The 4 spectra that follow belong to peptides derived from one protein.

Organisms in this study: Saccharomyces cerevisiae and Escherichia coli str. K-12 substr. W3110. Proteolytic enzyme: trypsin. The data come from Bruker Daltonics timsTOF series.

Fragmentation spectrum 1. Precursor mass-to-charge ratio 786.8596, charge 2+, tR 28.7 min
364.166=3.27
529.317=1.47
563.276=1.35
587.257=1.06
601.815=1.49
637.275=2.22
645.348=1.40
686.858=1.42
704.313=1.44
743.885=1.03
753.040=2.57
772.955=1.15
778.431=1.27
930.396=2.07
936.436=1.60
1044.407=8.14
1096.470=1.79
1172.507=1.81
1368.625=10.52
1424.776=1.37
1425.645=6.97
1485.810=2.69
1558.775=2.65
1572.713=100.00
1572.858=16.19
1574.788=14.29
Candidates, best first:
#1 FGPVKDYEC[+57.0215]LC[+57.0215]GK (99%)
Annotation:
364.166=3.27 (y3)
529.317=1.47 (b5)
563.276=1.35 (n/a)
587.257=1.06 (n/a)
601.815=1.49 (n/a)
637.275=2.22 (y5)
645.348=1.40 (n/a)
686.858=1.42 (n/a)
704.313=1.44 (y12-H2O++)
743.885=1.03 (n/a)
753.040=2.57 (n/a)
772.955=1.15 (n/a)
778.431=1.27 (n/a)
930.396=2.07 (n/a)
936.436=1.60 (b8)
1044.407=8.14 (y8)
1096.470=1.79 (b9)
1172.507=1.81 (y9)
1368.625=10.52 (y11)
1424.776=1.37 (n/a)
1425.645=6.97 (y12)
1485.810=2.69 (n/a)
1558.775=2.65 (n/a)
1572.713=100.00 (prec)
1572.858=16.19 (n/a)
1574.788=14.29 (n/a)

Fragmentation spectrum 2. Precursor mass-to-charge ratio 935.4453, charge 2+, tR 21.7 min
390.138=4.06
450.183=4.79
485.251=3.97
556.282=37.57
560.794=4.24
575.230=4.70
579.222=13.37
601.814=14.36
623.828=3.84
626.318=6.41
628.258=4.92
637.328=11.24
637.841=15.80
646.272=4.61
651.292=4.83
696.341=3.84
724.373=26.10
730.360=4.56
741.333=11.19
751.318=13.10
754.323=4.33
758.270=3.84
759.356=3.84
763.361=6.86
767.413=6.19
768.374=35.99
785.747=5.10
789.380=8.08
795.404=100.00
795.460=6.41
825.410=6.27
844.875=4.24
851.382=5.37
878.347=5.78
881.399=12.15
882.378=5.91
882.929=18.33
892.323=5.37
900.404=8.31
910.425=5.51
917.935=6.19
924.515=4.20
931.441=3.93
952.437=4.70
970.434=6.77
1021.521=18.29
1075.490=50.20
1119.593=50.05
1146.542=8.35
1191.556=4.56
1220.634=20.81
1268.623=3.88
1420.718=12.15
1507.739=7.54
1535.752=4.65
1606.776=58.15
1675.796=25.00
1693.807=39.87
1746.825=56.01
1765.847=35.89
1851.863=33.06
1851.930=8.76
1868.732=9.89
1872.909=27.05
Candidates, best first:
#1 RAAGEAPAAPQVTAEDASAS (99%)
Annotation:
390.138=4.06 (n/a)
450.183=4.79 (y5)
485.251=3.97 (b5)
556.282=37.57 (b6)
560.794=4.24 (n/a)
575.230=4.70 (n/a)
579.222=13.37 (y6)
601.814=14.36 (b13-H2O++)
623.828=3.84 (n/a)
626.318=6.41 (internal PQVTAE)
628.258=4.92 (n/a)
637.328=11.24 (b14-H2O++)
637.841=15.80 (b14-NH3++)
646.272=4.61 (n/a)
651.292=4.83 (n/a)
696.341=3.84 (n/a)
724.373=26.10 (b8)
730.360=4.56 (n/a)
741.333=11.19 (n/a)
751.318=13.10 (y8)
754.323=4.33 (n/a)
758.270=3.84 (n/a)
759.356=3.84 (b16-H2O++)
763.361=6.86 (n/a)
767.413=6.19 (a9)
768.374=35.99 (b16++)
785.747=5.10 (n/a)
789.380=8.08 (n/a)
795.404=100.00 (b9)
795.460=6.41 (n/a)
825.410=6.27 (n/a)
844.875=4.24 (n/a)
851.382=5.37 (n/a)
878.347=5.78 (n/a)
881.399=12.15 (n/a)
882.378=5.91 (n/a)
882.929=18.33 (b19++)
892.323=5.37 (n/a)
900.404=8.31 (n/a)
910.425=5.51 (n/a)
917.935=6.19 (n/a)
924.515=4.20 (n/a)
931.441=3.93 (n/a)
952.437=4.70 (n/a)
970.434=6.77 (n/a)
1021.521=18.29 (n/a)
1075.490=50.20 (y11)
1119.593=50.05 (b12)
1146.542=8.35 (y12)
1191.556=4.56 (n/a)
1220.634=20.81 (b13)
1268.623=3.88 (n/a)
1420.718=12.15 (b15)
1507.739=7.54 (n/a)
1535.752=4.65 (b16)
1606.776=58.15 (b17)
1675.796=25.00 (b18-H2O)
1693.807=39.87 (b18)
1746.825=56.01 (b19-H2O)
1765.847=35.89 (n/a)
1851.863=33.06 (n/a)
1851.930=8.76 (n/a)
1868.732=9.89 (n/a)
1872.909=27.05 (n/a)

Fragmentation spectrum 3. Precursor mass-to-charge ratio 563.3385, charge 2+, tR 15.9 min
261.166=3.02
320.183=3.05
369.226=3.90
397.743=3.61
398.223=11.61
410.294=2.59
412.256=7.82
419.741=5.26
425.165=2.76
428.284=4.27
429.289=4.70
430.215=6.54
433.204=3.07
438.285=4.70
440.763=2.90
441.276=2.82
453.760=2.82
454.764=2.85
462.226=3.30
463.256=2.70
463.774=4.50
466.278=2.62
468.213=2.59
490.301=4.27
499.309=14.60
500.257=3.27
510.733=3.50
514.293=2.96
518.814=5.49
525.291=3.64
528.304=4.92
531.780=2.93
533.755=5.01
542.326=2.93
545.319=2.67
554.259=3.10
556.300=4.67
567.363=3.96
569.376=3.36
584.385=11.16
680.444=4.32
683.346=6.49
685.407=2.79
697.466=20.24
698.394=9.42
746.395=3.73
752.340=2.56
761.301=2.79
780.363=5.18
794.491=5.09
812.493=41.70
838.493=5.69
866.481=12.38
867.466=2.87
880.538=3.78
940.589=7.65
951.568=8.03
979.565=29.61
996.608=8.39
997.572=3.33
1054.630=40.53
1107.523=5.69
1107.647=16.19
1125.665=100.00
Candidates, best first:
#1 AGGKDLRPALK (99%)
Annotation:
261.166=3.02 (n/a)
320.183=3.05 (n/a)
369.226=3.90 (n/a)
397.743=3.61 (y7-H2O++)
398.223=11.61 (b8++)
410.294=2.59 (n/a)
412.256=7.82 (n/a)
419.741=5.26 (n/a)
425.165=2.76 (n/a)
428.284=4.27 (y4)
429.289=4.70 (n/a)
430.215=6.54 (n/a)
433.204=3.07 (n/a)
438.285=4.70 (n/a)
440.763=2.90 (n/a)
441.276=2.82 (n/a)
453.760=2.82 (n/a)
454.764=2.85 (n/a)
462.226=3.30 (n/a)
463.256=2.70 (n/a)
463.774=4.50 (n/a)
466.278=2.62 (n/a)
468.213=2.59 (n/a)
490.301=4.27 (y9-H2O++)
499.309=14.60 (y9++)
500.257=3.27 (n/a)
510.733=3.50 (n/a)
514.293=2.96 (n/a)
518.814=5.49 (y10-H2O++)
525.291=3.64 (n/a)
528.304=4.92 (n/a)
531.780=2.93 (n/a)
533.755=5.01 (n/a)
542.326=2.93 (n/a)
545.319=2.67 (n/a)
554.259=3.10 (n/a)
556.300=4.67 (n/a)
567.363=3.96 (y5-NH3)
569.376=3.36 (n/a)
584.385=11.16 (y5)
680.444=4.32 (y6-NH3)
683.346=6.49 (n/a)
685.407=2.79 (n/a)
697.466=20.24 (y6)
698.394=9.42 (b7)
746.395=3.73 (n/a)
752.340=2.56 (n/a)
761.301=2.79 (n/a)
780.363=5.18 (n/a)
794.491=5.09 (y7-H2O)
812.493=41.70 (y7)
838.493=5.69 (n/a)
866.481=12.38 (b9)
867.466=2.87 (n/a)
880.538=3.78 (n/a)
940.589=7.65 (y8)
951.568=8.03 (a10)
979.565=29.61 (b10)
996.608=8.39 (n/a)
997.572=3.33 (n/a)
1054.630=40.53 (y10)
1107.523=5.69 (n/a)
1107.647=16.19 (n/a)
1125.665=100.00 (prec)

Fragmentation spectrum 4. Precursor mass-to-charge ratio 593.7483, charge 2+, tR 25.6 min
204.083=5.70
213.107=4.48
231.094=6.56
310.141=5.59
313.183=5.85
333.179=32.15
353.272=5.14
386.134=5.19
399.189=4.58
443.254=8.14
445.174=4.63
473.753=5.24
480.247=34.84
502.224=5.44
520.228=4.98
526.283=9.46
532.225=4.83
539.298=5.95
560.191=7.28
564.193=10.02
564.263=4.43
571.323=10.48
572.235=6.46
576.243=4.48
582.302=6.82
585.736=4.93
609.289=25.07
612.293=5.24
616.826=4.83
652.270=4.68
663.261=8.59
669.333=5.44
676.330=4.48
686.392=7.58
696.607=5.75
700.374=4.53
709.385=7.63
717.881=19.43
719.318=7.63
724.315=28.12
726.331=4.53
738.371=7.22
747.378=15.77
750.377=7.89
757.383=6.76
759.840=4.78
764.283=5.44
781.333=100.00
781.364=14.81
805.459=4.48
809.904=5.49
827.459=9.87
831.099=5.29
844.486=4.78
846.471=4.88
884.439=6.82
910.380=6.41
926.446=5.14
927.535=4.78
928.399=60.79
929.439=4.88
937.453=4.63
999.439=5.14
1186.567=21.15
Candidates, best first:
#1 EEFGDEFDAK (99%)
Annotation:
204.083=5.70 (n/a)
213.107=4.48 (n/a)
231.094=6.56 (a2)
310.141=5.59 (n/a)
313.183=5.85 (n/a)
333.179=32.15 (y3)
353.272=5.14 (n/a)
386.134=5.19 (n/a)
399.189=4.58 (n/a)
443.254=8.14 (n/a)
445.174=4.63 (b4-H2O)
473.753=5.24 (n/a)
480.247=34.84 (y4)
502.224=5.44 (n/a)
520.228=4.98 (y9-H2O++)
526.283=9.46 (n/a)
532.225=4.83 (n/a)
539.298=5.95 (n/a)
560.191=7.28 (b5-H2O)
564.193=10.02 (n/a)
564.263=4.43 (n/a)
571.323=10.48 (n/a)
572.235=6.46 (n/a)
576.243=4.48 (n/a)
582.302=6.82 (n/a)
585.736=4.93 (n/a)
609.289=25.07 (y5)
612.293=5.24 (n/a)
616.826=4.83 (n/a)
652.270=4.68 (n/a)
663.261=8.59 (n/a)
669.333=5.44 (n/a)
676.330=4.48 (n/a)
686.392=7.58 (n/a)
696.607=5.75 (n/a)
700.374=4.53 (n/a)
709.385=7.63 (n/a)
717.881=19.43 (n/a)
719.318=7.63 (n/a)
724.315=28.12 (y6)
726.331=4.53 (n/a)
738.371=7.22 (n/a)
747.378=15.77 (n/a)
750.377=7.89 (n/a)
757.383=6.76 (n/a)
759.840=4.78 (n/a)
764.283=5.44 (n/a)
781.333=100.00 (y7)
781.364=14.81 (n/a)
805.459=4.48 (n/a)
809.904=5.49 (n/a)
827.459=9.87 (n/a)
831.099=5.29 (n/a)
844.486=4.78 (n/a)
846.471=4.88 (n/a)
884.439=6.82 (n/a)
910.380=6.41 (y8-H2O)
926.446=5.14 (n/a)
927.535=4.78 (n/a)
928.399=60.79 (y8)
929.439=4.88 (n/a)
937.453=4.63 (n/a)
999.439=5.14 (n/a)
1186.567=21.15 (n/a)

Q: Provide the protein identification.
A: DNA-directed RNA polymerase subunit beta' (rpoC, P0A8T8, Escherichia coli).

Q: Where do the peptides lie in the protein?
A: FGPVKDYECLCGK (62-74), EEFGDEFDAK (170-179), AGGKDLRPALK (1069-1079), RAAGEAPAAPQVTAEDASAS (1373-1392).

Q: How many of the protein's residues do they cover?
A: The sequence coverage is 54 of 1407 residues, equal to 4%.